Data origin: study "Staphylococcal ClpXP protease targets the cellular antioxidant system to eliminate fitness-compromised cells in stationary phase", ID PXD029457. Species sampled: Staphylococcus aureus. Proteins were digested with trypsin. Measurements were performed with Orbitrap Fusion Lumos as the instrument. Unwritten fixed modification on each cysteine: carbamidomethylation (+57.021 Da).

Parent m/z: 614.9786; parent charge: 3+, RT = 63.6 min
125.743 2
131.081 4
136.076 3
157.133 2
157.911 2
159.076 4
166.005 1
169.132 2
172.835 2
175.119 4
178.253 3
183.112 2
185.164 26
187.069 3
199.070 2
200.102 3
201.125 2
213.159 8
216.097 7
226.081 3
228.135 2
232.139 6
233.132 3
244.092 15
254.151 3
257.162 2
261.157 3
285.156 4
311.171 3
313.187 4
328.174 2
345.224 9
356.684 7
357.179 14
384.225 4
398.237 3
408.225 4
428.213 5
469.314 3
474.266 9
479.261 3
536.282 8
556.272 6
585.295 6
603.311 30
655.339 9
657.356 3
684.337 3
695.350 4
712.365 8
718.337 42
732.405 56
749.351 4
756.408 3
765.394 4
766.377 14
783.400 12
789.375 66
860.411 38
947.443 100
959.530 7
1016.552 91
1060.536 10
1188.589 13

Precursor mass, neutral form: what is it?
In daltons, 1841.914, from (m/z − 1.00728) × 3.

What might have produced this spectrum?
NEIAQVGAISAADEEIGR (0.99)

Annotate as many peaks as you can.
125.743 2 ?
131.081 4 int SA-CO
136.076 3 ?
157.133 2 ?
157.911 2 ?
159.076 4 int SA
166.005 1 ?
169.132 2 ?
172.835 2 ?
175.119 4 y1
178.253 3 ?
183.112 2 int IS-H2O
185.164 26 ?
187.069 3 ?
199.070 2 ?
200.102 3 int AQ
201.125 2 int IS
213.159 8 ?
216.097 7 a2
226.081 3 b2-H2O
228.135 2 int QV
232.139 6 y2
233.132 3 ?
244.092 15 b2
254.151 3 ?
257.162 2 ?
261.157 3 ?
285.156 4 int QVG
311.171 3 ?
313.187 4 int IAQ
328.174 2 ?
345.224 9 y3
356.684 7 ?
357.179 14 b3
384.225 4 ?
398.237 3 ?
408.225 4 ?
428.213 5 b4
469.314 3 ?
474.266 9 y4
479.261 3 ?
536.282 8 ?
556.272 6 b5
585.295 6 y5-H2O
603.311 30 y5
655.339 9 b6
657.356 3 ?
684.337 3 ?
695.350 4 ?
712.365 8 b7
718.337 42 y6
732.405 56 ?
749.351 4 ?
756.408 3 ?
765.394 4 b8-H2O
766.377 14 b8-NH3
783.400 12 b8
789.375 66 y7
860.411 38 y8
947.443 100 y9
959.530 7 ?
1016.552 91 ?
1060.536 10 y10
1188.589 13 y12

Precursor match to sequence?
m/z calculated: 614.9779. Resulting error: +1.1 ppm.

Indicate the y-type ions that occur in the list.
y1, y2, y3, y4, y5, y6, y7, y8, y9, y10 and y12.

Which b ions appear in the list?
b2, b3, b4, b5, b6, b7 and b8.